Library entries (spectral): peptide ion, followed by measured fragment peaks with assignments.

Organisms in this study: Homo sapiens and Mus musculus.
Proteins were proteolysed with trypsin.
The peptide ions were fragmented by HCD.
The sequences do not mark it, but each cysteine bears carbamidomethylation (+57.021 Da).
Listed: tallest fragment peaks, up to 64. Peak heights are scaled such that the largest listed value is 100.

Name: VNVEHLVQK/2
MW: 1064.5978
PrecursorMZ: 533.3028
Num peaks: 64
110.07 100 imm. H
120.08 83
129.10 17 y1-H2O+
130.09 10 y1-NH3+
131.12 6
132.10 17
136.08 81
147.11 16 y1+
166.06 5
169.10 6
186.12 9 a2+
187.11 10
197.09 5 b2-NH3+
197.13 6
214.12 27 b2+
224.14 5
242.15 5
243.13 5
251.15 4
253.09 30
258.14 6 y2-NH3+
273.14 5
284.10 6
296.13 13
301.13 25
305.18 4
361.20 6
362.18 12
368.12 10
379.21 8
382.14 6
412.72 6
416.16 13
426.75 5 y7++
448.20 7
477.21 11
479.27 5
483.77 11 y8++
487.32 5 y4+
513.23 10
545.20 5
563.22 6
591.25 11
592.24 37
593.23 13
609.26 6
624.38 11 y5+
659.27 10
660.26 4
676.29 8
687.38 15
692.38 10
727.30 9
753.43 17 y6+
755.30 14
772.33 5
791.44 7 b7+
806.43 6
824.45 7
852.49 14 y7+
902.36 8
966.53 9 y8+
977.50 9
1065.43 5
Est. probability: 0.99

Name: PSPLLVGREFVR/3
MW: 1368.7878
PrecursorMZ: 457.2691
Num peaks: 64
120.08 6 imm. F
129.10 7
130.09 6
147.11 10
157.10 41 a2+
157.13 2
159.08 3
159.09 7
161.09 2
167.08 3 b2-H2O+
169.13 5
171.15 2
175.12 15 y1+
183.15 17 int(PL-CO)
185.09 19 b2+
185.16 16 int(LV-CO)
186.12 5
199.18 2
200.14 3
211.14 9 int(PL)
213.16 11 int(LV)
217.14 7
245.13 6
246.09 5
288.20 3
324.23 3 int(PLL)
350.21 3
359.17 5
395.91 14 y10+++
400.19 3
404.23 2 y3-NH3+
421.26 2 y3+
429.22 2
431.75 7 y7++
488.29 26 y8++
499.28 2
503.29 4
512.79 9
527.29 4
544.83 25 y9++
578.82 7
584.85 4 y10-NH3++
593.36 100 y10++
602.36 6
605.83 3
621.87 2
627.87 2 y11-H2O++
628.36 4 y11-NH3++
636.87 56 y11++
640.38 4
641.87 4
699.42 3
701.43 17
731.38 4
746.39 8 y6-NH3+
747.38 3
800.50 2
814.44 6
845.46 7 y7-NH3+
958.54 7 y8-NH3+
983.60 3
1011.60 2
1024.57 3
1071.63 3 y9-NH3+
Est. probability: 0.99